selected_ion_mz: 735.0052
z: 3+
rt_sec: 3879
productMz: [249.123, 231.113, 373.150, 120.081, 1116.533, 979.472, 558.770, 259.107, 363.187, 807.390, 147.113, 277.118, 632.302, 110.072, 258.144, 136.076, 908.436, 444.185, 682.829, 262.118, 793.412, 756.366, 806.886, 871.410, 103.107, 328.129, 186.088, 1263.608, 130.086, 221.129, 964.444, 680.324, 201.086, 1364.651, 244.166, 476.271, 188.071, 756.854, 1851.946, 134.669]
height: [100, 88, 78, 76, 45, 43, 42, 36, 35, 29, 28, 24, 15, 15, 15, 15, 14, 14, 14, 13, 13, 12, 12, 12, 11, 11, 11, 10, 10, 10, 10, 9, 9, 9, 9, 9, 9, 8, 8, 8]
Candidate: EFNAETFTFHADICTLSEK
Est. probability: 0.90
Organism: Homo sapiens; Observed mass: 2201.994 Da
Identified fragments: {"Imm-H": 110.07, "Imm-F": 120.08, "y1-NH3": 130.09, "y1": 147.11, "internal NA": 186.09, "internal AE": 201.09, "a2": 249.12, "y2-H2O": 258.14, "b2-H2O": 259.11, "internal FN": 262.12, "b2": 277.12, "y3": 363.19, "b3-H2O": 373.15, "b4-H2O": 444.19, "y4": 476.27, "y10++": 558.77, "y11++": 632.30, "y6": 680.32, "y12++": 682.83, "y13++": 756.37, "y7": 793.41, "y14++": 806.89, "y15++": 871.41, "y8": 908.44, "y9": 979.47, "y10": 1116.53, "y11": 1263.61, "y12": 1364.65}

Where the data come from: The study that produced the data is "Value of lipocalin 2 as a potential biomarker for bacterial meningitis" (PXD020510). Sample species: Homo sapiens. CSF (50 uL) digested with heat-stable immobilized trypsin (SMART digest), desalted on SOLAu plates; label-free nanoUHPLC-MS/MS on Q Exactive HF, 60 min gradient, top-12 HCD DDA; pooled QC injected every 10 samples. Conditions of this sample: material: cerebrospinal fluid. The protein sample was treated with trypsin for digestion. For these measurements the instrument was Q Exactive HF.